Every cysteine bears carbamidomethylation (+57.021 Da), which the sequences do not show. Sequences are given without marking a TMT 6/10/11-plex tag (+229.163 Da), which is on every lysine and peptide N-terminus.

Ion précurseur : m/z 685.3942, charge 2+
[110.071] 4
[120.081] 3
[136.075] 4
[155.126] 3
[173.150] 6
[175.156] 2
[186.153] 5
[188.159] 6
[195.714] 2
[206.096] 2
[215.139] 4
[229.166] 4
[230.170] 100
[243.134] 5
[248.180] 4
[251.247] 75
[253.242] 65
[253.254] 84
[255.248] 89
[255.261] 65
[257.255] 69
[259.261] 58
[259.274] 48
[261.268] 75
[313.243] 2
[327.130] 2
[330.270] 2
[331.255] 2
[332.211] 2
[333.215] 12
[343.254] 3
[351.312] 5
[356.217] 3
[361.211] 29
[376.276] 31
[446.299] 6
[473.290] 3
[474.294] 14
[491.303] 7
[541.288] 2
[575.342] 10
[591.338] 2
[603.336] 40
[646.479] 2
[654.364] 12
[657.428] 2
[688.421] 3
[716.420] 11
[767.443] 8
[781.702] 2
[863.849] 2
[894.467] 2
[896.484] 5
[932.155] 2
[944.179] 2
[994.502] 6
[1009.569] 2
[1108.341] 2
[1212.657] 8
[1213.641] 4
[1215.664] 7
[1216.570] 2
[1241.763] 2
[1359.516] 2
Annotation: y1 at 376.28 | y2 at 491.30 | y3 at 654.36 | y4 at 767.44 | y5 at 896.48 | y6 at 1009.57 | b1 at 361.21 | b2 at 474.29 | b3 at 603.34 | b4 at 716.42 | b6 at 994.50 | y2-H2O at 473.29 | a1 at 333.22 | a2 at 446.30 | a3 at 575.34 | a4 at 688.42 | imm Y at 136.08 | cleaved tag at 230.17
Best hit: MLELYDK (0.99)
Chemical formula: C57[13C]8H106N10[15N]2O17S; Calculated monoisotopic mass: 1368.7729 Da; Precursor error: +0.7 ppm; Cleavages seen: 6 of 6; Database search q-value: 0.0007; Source protein: Aminopeptidase (MGAL_10B019629, A0A8B6D196); Protein positions: 789-795; Protein's organism: Mytilus galloprovincialis; Measured neutral mass: 1368.774 Da

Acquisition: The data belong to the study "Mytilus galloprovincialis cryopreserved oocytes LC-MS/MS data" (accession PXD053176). The sample was taken from Mytilus galloprovincialis. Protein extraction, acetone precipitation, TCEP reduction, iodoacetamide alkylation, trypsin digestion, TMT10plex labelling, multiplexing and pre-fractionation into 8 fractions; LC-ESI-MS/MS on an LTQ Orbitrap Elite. Recorded for this sample: material: oocytes; multiplexed conditions: seawater control, DMSO 1.5 M, ethylene glycol 1.5 M, each cryoprotectant with flash freezing or monitored slow freezing; fraction: 5. The digesting enzyme was trypsin. Mass spectrometer: LTQ Orbitrap Elite.